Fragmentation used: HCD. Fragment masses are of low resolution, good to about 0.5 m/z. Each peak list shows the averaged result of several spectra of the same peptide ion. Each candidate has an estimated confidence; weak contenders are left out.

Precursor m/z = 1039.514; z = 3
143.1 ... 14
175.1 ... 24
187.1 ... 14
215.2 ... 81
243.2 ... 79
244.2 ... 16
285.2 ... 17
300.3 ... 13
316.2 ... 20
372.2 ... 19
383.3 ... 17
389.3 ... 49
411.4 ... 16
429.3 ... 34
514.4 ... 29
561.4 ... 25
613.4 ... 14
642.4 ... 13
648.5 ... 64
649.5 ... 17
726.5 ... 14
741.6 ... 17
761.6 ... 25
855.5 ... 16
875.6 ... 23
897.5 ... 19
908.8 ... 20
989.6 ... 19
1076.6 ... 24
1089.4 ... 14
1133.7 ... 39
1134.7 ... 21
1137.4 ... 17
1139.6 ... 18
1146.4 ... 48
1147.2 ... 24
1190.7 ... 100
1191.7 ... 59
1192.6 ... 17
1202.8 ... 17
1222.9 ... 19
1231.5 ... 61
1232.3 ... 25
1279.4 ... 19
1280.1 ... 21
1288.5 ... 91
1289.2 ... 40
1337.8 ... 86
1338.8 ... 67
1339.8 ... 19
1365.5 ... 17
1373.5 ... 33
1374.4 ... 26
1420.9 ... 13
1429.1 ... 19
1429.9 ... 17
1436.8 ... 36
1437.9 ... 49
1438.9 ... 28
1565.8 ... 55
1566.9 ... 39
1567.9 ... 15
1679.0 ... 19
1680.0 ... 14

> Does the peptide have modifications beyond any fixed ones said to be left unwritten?
None.

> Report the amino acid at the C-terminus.
That is arginine (R).

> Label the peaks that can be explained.
y1 (175.1), a2 (215.2), b2 (243.2), b3 (372.2), y3 (389.3), b4-H2O (411.4), b4 (429.3), a5 (514.4), y5 (561.4), y6 (648.5), y6 M+1 (649.5), y20(3+) (726.5), y7 (761.6), y8 (875.6), y17(2+) (908.8), y9 (989.6), y10 (1076.6), y20(2+) (1089.4), y11 (1133.7), y11 M+1 (1134.7), y21-H2O(2+) (1137.4), y21(2+) (1146.4), y12 (1190.7), y12 M+1 (1191.7), y22(2+) (1202.8), y23(2+) (1231.5), y24(2+) (1288.5), y13 (1337.8), y13 M+1 (1338.8), y26(2+) (1373.5), y14 (1436.8), y27(2+) (1437.9), y15 (1565.8), y15 M+1 (1566.9), y16 (1679.0), y16 M+1 (1680.0)

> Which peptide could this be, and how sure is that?
LEEGINGINVFDHIEVFGGSNNLSGDTLR
Confidence: very strong

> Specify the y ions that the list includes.
y1, y3, y5, y6, y7, y8, y9, y10, y11, y12, y13, y14, y15, y16, y17, y20, y21, y22, y23, y24, y26 and y27.

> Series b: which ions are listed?
b2, b3 and b4.